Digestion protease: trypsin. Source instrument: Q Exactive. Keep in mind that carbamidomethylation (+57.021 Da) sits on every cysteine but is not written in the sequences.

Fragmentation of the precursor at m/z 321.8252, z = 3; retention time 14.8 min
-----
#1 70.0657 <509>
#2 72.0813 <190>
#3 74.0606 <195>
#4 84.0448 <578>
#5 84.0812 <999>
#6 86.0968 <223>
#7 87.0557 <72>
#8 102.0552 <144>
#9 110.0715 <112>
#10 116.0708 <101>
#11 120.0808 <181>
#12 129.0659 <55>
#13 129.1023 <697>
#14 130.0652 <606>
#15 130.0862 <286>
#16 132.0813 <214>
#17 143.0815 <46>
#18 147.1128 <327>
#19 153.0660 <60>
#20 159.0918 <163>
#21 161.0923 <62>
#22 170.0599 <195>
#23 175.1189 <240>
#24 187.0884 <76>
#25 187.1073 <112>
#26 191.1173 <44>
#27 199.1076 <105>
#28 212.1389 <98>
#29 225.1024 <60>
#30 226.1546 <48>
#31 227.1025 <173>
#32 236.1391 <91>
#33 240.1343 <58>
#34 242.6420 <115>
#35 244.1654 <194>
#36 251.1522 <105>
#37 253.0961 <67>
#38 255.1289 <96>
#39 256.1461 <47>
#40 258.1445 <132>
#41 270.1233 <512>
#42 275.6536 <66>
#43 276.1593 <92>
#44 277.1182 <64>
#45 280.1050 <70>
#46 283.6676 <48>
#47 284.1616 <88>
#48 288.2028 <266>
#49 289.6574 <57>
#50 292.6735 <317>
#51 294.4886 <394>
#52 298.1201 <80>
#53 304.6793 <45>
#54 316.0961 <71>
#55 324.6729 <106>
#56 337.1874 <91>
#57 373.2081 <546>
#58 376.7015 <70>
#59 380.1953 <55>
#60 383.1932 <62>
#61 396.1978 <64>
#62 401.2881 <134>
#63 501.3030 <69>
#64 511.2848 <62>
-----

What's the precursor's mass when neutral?
962.454 Da, i.e. (m/z − 1.00728) × 3.

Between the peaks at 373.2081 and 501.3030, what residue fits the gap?
A gap of 128.0949 fits lysine (K), residue mass 128.0950.

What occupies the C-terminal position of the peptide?
K, lysine.

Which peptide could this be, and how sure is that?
{"EWM[+15.9949]KPEK": 0.99}

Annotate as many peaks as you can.
| m/z | ion |
|---|---|
| 70.0657 | imm(P) |
| 74.0606 | y1²⁺ |
| 84.0448 | imm(E-H2O) |
| 84.0812 | imm(K-NH3) |
| 102.0552 | a1 |
| 129.1023 | y1-H2O |
| 130.0862 | y1-NH3 |
| 147.1128 | y1 |
| 159.0918 | imm(W) |
| 187.1073 | y3²⁺ |
| 242.6420 | y4-NH3²⁺ |
| 251.1522 | y4²⁺ |
| 258.1445 | y2-H2O |
| 292.6735 | y5-CH4SO²⁺ |
| 298.1201 | b2-H2O |
| 324.6729 | y5²⁺ |
| 373.2081 | y3 |
| 501.3030 | y4 |

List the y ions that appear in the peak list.
y1, y3, y4 and y5.

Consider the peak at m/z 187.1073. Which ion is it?
mz=187.1073; ion=y3²⁺; description=the last 3 residues (PEK), charge 2+

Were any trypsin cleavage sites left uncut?
Missed sites: 0.